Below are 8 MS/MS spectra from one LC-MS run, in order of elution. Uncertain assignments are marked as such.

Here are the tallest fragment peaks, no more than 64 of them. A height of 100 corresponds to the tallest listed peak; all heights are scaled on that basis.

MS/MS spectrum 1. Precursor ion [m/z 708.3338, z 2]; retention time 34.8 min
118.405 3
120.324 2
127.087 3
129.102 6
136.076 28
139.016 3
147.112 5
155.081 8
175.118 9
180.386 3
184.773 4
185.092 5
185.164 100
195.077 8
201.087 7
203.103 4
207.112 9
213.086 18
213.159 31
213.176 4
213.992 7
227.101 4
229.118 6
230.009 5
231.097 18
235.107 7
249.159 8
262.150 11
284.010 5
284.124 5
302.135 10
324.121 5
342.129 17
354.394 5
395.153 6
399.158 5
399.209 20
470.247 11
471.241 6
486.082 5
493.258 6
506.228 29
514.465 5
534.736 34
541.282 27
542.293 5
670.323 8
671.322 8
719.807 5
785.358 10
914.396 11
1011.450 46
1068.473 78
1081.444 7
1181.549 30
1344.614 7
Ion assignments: 1068.473 -> y10, 1011.450 -> y9, 534.736 -> y10++, 1181.549 -> y11, 506.228 -> y9++, 136.076 -> imm Y, 541.282 -> y5, 399.209 -> y3, 342.129 -> int. PED, 262.150 -> y2, 470.247 -> y4, 914.396 -> y8, 785.358 -> y7, 175.118 -> y1, 207.112 -> a2, 670.323 -> y6, 155.081 -> int. GP, 1344.614 -> y12, 201.087 -> int. EA, 235.107 -> b2, 284.124 -> int. GPE, 324.121 -> int. PED-H2O, 227.101 -> int. PE, 127.087 -> int. GP-CO
Top hit: AYLGPEDEAAHSR
Probability: 0.90
Precursor mass error: +3.8 ppm
Source protein: DNA-3-methyladenine glycosylase (MPG, P29372)

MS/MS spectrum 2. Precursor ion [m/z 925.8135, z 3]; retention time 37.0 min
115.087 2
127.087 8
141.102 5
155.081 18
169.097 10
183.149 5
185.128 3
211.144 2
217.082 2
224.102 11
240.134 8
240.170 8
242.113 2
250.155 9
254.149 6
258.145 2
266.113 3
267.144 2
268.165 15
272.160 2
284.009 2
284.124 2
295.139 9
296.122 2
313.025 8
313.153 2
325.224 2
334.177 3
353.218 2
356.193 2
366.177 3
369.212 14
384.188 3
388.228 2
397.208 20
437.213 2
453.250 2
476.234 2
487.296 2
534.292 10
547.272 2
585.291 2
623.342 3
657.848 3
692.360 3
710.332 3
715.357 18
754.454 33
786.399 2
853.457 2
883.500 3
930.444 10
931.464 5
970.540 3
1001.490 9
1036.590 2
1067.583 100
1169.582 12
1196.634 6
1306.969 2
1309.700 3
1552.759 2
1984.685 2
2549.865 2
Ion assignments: 1067.583 -> y11, 754.454 -> y8, 397.208 -> int. GPLE, 155.081 -> int. GP, 268.165 -> int. GPL, 369.212 -> y8-NH3++, 534.292 -> y11++, 169.097 -> int. PA, 127.087 -> int. GP-CO, 1196.634 -> y12, 141.102 -> int. PA-CO, 183.149 -> int. PL-CO, 1309.700 -> y13, 970.540 -> y10, 883.500 -> y9, 185.128 -> b2, 710.332 -> b7-H2O, 217.082 -> int. SE, 388.228 -> y4, 487.296 -> y5, 211.144 -> int. PL
Top hit: LAQ[Deamidated]DEAVWLERGPLEPSEPAVVAAAR
Probability: 0.85
Precursor mass error: -1.9 ppm
Source protein: DNA-3-methyladenine glycosylase (MPG, P29372)
Likely co-fragmented peptide: LASVPAGGAVAVSAAPGSAAPAAGSAPAAAEEK, 3+, precursor 925.48. Ions: 272.160 -> b3, 476.234 -> y4, 547.272 -> y5, 715.357 -> y7, 786.399 -> y8, 930.444 -> y10, 1001.490 -> y11, 1169.582 -> y13, 1552.759 -> y18

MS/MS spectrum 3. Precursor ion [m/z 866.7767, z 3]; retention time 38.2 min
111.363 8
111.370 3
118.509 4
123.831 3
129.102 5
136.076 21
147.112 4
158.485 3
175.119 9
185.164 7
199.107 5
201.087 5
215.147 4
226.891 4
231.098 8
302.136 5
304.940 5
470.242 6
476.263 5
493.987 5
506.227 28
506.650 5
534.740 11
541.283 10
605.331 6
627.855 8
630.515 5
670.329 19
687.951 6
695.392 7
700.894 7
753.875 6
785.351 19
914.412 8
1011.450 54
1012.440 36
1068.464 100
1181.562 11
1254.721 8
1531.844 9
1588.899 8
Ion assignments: 1068.464 -> y10, 1011.450 -> y9, 506.227 -> y9++, 136.076 -> imm Y, 670.329 -> y6, 785.351 -> y7, 534.740 -> y10++, 1181.562 -> y11, 541.283 -> y5, 175.119 -> y1, 627.855 -> b11++, 914.412 -> y8, 231.098 -> int. ET, 470.242 -> y4, 201.087 -> int. EA, 302.136 -> int. TEA
Top hit: ELRGRIVETEAYLGPEDEAAHSR
Probability: 0.90
Precursor mass error: +9.6 ppm
Source protein: DNA-3-methyladenine glycosylase (MPG, P29372)

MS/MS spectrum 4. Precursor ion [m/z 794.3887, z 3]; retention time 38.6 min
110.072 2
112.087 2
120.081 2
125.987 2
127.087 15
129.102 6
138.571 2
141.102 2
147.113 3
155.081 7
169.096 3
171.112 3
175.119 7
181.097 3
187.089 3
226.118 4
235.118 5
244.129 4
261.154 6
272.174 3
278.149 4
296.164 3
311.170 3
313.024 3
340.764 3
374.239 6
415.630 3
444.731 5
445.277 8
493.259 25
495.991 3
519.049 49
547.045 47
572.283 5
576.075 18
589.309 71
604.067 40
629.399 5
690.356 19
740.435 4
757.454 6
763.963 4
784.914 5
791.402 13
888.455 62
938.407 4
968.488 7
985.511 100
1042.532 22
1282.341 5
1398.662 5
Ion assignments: 985.511 -> y9, 589.309 -> y5, 888.455 -> y8, 493.259 -> y9++, 1042.532 -> y10, 690.356 -> y6, 127.087 -> int. GP-CO, 791.402 -> y7, 968.488 -> y9-NH3, 175.119 -> y1, 155.081 -> int. GP, 572.283 -> y5-NH3, 444.731 -> y8++, 169.096 -> int. AP, 171.112 -> int. LG, 141.102 -> int. AP-CO, 112.087 -> imm R-NH3
Top hit: AQAPC[Carbamidomethyl]PRERC[Carbamidomethyl]LGPPTTPGPYR
Probability: 0.90
Precursor mass error: -3.6 ppm
Source protein: DNA-3-methyladenine glycosylase (MPG, P29372)

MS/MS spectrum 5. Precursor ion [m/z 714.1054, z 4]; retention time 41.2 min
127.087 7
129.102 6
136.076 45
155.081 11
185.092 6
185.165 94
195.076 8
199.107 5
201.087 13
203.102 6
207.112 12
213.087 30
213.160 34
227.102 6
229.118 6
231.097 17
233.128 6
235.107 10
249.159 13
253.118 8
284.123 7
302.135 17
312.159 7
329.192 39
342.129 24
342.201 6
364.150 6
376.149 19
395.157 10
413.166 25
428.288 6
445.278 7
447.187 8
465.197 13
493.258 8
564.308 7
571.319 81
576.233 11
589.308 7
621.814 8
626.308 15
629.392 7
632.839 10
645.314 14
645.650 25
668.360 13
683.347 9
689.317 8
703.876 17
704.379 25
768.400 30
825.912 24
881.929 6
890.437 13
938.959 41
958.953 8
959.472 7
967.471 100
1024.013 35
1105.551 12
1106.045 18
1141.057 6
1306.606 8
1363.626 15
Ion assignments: 185.165 -> a2, 136.076 -> imm Y, 213.160 -> b2, 704.379 -> y13++, 645.650 -> y18+++, 342.129 -> int. PED, 1106.045 -> y20++, 302.135 -> int. TEA, 683.347 -> y19+++, 958.953 -> y18-H2O++, 959.472 -> y18-NH3++, 881.929 -> y16-H2O++, 342.201 -> b3
Top hit: IVETEAYLGPEDEAAHSRGGRQTPRN
Probability: 0.60

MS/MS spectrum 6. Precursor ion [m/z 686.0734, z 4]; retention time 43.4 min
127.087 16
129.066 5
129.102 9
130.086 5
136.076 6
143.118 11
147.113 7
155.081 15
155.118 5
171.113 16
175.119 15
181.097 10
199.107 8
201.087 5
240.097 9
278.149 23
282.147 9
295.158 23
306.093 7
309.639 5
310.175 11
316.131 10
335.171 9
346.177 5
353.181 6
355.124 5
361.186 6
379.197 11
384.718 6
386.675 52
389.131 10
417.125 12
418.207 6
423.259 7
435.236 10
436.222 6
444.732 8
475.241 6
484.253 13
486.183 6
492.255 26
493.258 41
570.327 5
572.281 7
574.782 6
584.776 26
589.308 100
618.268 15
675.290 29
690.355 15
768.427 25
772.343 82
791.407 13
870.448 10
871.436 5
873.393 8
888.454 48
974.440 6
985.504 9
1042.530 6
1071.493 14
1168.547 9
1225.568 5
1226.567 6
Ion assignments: 589.308 -> y5, 888.454 -> y8, 493.258 -> y9++, 492.255 -> y4, 295.158 -> y5++, 175.119 -> y1, 690.355 -> y6, 791.407 -> y7, 484.253 -> y9-H2O++, 870.448 -> y8-H2O, 435.236 -> y3, 985.504 -> y9, 444.732 -> y8++, 572.281 -> y5-NH3, 136.076 -> imm Y, 436.222 -> y8-NH3++, 418.207 -> y3-NH3, 1042.530 -> y10, 353.181 -> int. GPPT, 871.436 -> y8-NH3
Top hit: SSDAAQAPC[Carbamidomethyl]PRERC[Carbamidomethyl]LGPPTTPGPYR
Probability: 0.90
Precursor mass error: -6.0 ppm
Source protein: DNA-3-methyladenine glycosylase (MPG, P29372)

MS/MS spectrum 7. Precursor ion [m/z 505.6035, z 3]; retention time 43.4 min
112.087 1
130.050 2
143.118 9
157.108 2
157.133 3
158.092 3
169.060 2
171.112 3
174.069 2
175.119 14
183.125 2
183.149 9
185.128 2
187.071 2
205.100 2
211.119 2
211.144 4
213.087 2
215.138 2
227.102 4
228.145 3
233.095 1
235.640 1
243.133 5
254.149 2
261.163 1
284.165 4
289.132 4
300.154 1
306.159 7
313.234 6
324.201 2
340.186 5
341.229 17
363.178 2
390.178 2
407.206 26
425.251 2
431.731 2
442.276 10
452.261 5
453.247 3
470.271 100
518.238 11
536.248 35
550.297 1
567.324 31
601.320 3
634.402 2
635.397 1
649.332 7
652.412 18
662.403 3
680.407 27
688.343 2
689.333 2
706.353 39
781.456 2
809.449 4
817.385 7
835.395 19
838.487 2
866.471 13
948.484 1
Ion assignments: 470.271 -> b4, 706.353 -> y6, 536.248 -> y4, 567.324 -> b5, 680.407 -> b6, 407.206 -> y3, 835.395 -> y7, 652.412 -> a6, 341.229 -> b3, 175.119 -> y1, 866.471 -> b8, 518.238 -> y4-H2O, 442.276 -> a4, 143.118 -> int. GL-CO, 183.149 -> int. PL-CO, 817.385 -> y7-H2O, 649.332 -> y5, 306.159 -> y2, 313.234 -> a3, 340.186 -> int. LEP, 243.133 -> int. LE, 452.261 -> b4-H2O, 211.144 -> int. PL, 809.449 -> b7, 284.165 -> b5++, 289.132 -> y2-NH3, 227.102 -> int. EP, 157.133 -> int. AL-CO, 453.247 -> b4-NH3, 158.092 -> y1-NH3, 228.145 -> b2, 171.112 -> int. GL, 662.403 -> b6-H2O, 211.119 -> b2-NH3, 390.178 -> y3-NH3, 215.138 -> int. LE-CO, 781.456 -> a7, 688.343 -> y6-H2O, 185.128 -> int. AL, 689.333 -> y6-NH3, 187.071 -> int. EG, 169.060 -> int. EG-H2O, 324.201 -> b3-NH3, 157.108 -> y1-H2O, 205.100 -> int. TM-CO, 300.154 -> int. LEG, 235.640 -> b4++, 233.095 -> int. TM, 948.484 -> y8, 112.087 -> imm R-NH3, 550.297 -> b5-NH3
Top hit: RALEPLEGLETMR
Probability: 0.99
Precursor mass error: -2.4 ppm
Source protein: DNA-3-methyladenine glycosylase (MPG, P29372)

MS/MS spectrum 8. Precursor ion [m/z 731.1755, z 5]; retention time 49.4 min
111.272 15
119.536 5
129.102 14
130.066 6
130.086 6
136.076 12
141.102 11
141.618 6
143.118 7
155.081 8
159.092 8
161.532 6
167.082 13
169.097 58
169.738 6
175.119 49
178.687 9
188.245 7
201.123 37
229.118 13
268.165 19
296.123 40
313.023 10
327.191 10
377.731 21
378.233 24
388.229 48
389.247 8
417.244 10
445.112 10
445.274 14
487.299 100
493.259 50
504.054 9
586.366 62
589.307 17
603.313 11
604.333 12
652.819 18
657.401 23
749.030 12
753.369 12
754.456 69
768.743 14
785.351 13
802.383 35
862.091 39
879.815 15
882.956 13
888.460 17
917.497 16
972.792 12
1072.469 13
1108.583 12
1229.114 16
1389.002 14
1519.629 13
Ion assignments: 487.299 -> y5, 754.456 -> y8, 586.366 -> y6, 169.097 -> int. PA, 175.119 -> y1, 388.229 -> y4, 862.091 -> b22+++, 201.123 -> int. DL-CO, 802.383 -> b14++, 378.233 -> y8++ M+1, 657.401 -> y7, 377.731 -> y8++, 268.165 -> int. GPL, 652.819 -> b11++, 229.118 -> int. DL, 749.030 -> b19+++, 141.102 -> int. PA-CO, 155.081 -> int. GP, 159.092 -> imm W
Top hit: KSFDQRDLAQDEAVWLERGPLEPSEPAVVAAAR selected as M+1
Probability: 0.90
Source protein: DNA-3-methyladenine glycosylase (MPG, P29372)

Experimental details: The sample was obtained from Homo sapiens. The fragmentation method was HCD.